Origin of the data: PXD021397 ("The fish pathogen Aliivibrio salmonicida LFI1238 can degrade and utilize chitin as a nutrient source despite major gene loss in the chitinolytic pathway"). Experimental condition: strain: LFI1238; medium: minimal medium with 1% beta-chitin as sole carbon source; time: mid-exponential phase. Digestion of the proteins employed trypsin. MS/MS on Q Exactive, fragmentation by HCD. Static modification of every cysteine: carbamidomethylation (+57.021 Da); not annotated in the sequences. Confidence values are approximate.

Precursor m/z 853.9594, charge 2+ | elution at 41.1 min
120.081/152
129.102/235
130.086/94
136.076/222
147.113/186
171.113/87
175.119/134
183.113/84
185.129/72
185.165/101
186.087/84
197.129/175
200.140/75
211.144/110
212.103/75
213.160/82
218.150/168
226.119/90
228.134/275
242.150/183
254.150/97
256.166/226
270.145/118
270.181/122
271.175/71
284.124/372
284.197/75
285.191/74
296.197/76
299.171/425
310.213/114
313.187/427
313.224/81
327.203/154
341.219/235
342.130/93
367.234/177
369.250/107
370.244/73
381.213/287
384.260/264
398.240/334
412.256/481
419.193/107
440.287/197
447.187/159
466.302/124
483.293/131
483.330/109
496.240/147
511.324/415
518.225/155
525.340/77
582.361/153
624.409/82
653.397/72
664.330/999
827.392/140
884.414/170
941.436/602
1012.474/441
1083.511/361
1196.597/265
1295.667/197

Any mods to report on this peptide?
The answer is no.

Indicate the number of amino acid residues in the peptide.
The peptide has 18 residues.

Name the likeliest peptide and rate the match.
AAIGVVLAAGGYPADYAK, probability 99%

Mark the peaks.
129.102 = y1-H2O+, 130.086 = y1-NH3+, 136.076 = imm(Y), 147.113 = y1+, 171.113 = internal IG, 185.129 = internal AI, 185.165 = internal VL-CO, 186.087 = internal AGG, 200.140 = y2-H2O+, 213.160 = internal VL, 218.150 = y2+, 242.150 = internal AIG, 256.166 = b3+, 270.181 = internal IGV, 284.124 = internal PAD, 284.197 = internal VLA, 285.191 = a4+, 313.187 = b4+, 341.219 = internal AIGV, 369.250 = internal IGVV, 381.213 = y3+, 384.260 = a5+, 412.256 = b5+, 447.187 = internal YPAD, 483.330 = a6+, 496.240 = y4+, 511.324 = b6+, 518.225 = internal PADYA, 624.409 = b7+, 664.330 = y6+, 827.392 = y7+, 884.414 = y8+, 941.436 = y9+, 1012.474 = y10+, 1083.511 = y11+, 1196.597 = y12+, 1295.667 = y13+